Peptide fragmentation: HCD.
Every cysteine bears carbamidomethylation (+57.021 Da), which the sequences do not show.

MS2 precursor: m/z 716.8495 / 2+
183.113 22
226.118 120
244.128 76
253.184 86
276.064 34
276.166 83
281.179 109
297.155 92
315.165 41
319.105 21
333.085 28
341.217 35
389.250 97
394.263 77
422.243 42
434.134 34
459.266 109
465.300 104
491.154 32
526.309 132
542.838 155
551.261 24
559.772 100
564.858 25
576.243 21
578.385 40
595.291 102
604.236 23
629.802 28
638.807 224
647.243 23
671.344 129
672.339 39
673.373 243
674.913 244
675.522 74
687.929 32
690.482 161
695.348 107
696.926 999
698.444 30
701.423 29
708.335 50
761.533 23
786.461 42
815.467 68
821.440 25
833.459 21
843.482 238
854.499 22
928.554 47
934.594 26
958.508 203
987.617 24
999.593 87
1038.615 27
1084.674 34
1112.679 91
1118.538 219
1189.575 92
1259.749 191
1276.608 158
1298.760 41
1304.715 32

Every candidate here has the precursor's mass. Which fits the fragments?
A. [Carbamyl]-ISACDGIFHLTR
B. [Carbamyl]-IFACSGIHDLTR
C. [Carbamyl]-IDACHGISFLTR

Option A: [Carbamyl]-ISACDGIFHLTR.

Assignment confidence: 99%
Peaks accounted for: y2 = 276.166, y3 = 389.250, y4 = 526.309, y5 = 673.373, y6 = 786.461, y7 = 843.482, y7++ = 422.243, y8 = 958.508, y9 = 1118.538, y9++ = 559.772, y10 = 1189.575, y10++ = 595.291, y11 = 1276.608, y11++ = 638.807, b2 = 244.128, b3 = 315.165, b6 = 647.243, b11++ = 629.802, y9-NH3++ = 551.261, b2-H2O = 226.118, b3-H2O = 297.155, precursor-NH3++ = 708.335, internal-CD = 276.064, internal-SAC = 319.105, internal-CDG = 333.085, internal-SACD = 434.134